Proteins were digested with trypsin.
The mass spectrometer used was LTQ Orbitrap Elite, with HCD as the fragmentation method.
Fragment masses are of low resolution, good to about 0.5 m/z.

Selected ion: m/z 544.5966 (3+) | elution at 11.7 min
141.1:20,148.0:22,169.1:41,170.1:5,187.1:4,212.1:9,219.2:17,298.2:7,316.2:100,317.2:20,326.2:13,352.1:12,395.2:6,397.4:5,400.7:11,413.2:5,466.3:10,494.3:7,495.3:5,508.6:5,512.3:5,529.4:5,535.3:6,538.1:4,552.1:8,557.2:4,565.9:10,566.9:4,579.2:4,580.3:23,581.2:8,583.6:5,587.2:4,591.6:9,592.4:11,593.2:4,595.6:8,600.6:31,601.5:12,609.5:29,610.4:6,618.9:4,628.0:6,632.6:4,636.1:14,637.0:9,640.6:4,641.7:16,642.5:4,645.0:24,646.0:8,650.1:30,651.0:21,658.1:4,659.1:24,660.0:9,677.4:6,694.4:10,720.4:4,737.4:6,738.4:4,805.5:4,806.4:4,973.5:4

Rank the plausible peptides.
DVHNNPKPNNSVPAE [0.99]

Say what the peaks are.
y1 at 148.0 | y2 at 219.2 | y3 at 316.2 | b3 at 352.1 | b4 at 466.3 | b5 at 580.3 | b6 at 677.4 | b7 at 805.5 | b10(2+) at 565.9 | b11(2+) at 609.5 | b12(2+) at 659.1 | y3-H2O at 298.2 | b11-H2O(2+) at 600.6 | b12-H2O(2+) at 650.1 | a2 at 187.1 | b5 13C at 581.2

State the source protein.
Cell wall hydrolase/autolysin (Ccel_2890, B8I884, Ruminiclostridium cellulolyticum), residues 248 to 262.

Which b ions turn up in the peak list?
b3, b4, b5, b6, b7, b10, b11 and b12.

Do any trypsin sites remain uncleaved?
Count: 0.